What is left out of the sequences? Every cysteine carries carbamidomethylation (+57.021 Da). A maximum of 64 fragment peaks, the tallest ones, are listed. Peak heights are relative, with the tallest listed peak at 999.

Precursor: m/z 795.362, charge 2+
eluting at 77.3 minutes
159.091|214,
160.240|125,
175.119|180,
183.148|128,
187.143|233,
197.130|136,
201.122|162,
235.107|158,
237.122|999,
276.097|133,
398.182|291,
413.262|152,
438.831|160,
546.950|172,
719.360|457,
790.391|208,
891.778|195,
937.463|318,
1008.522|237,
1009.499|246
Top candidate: TYADMAFAPWNFR
Confidence: 90%
Elemental formula: C75H100N18O19S
Calculated monoisotopic mass: 1588.7133 Da
Protein match: glutathione transferase (MMYC01_203051, A0A175W609)
Species: Madurella mycetomatis
Observed mass: 1588.709 Da
Specificity: one end was not made by the enzyme
Residues the ladder does not order: T1-A6, P9-F12
Peak annotations: 159.091 Imm-W, 175.119 y1, 235.107 int YA, 237.122 a2, 398.182 int PWN, 719.360 y5, 790.391 y6, 937.463 y7

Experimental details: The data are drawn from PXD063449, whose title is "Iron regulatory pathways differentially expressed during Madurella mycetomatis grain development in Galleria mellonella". The analysed material came from Madurella mycetomatis. The sample: strain: MM55; material: mycelia; treatment: iron limitation; time: 7 days; medium: iron-deplete yeast nitrogen base with glucose and glutamine, pH 6.5; extract: SDS lysate, FASP tryptic digest. Proteolytic enzyme: trypsin. Which instrument and fragmentation? Q Exactive and HCD.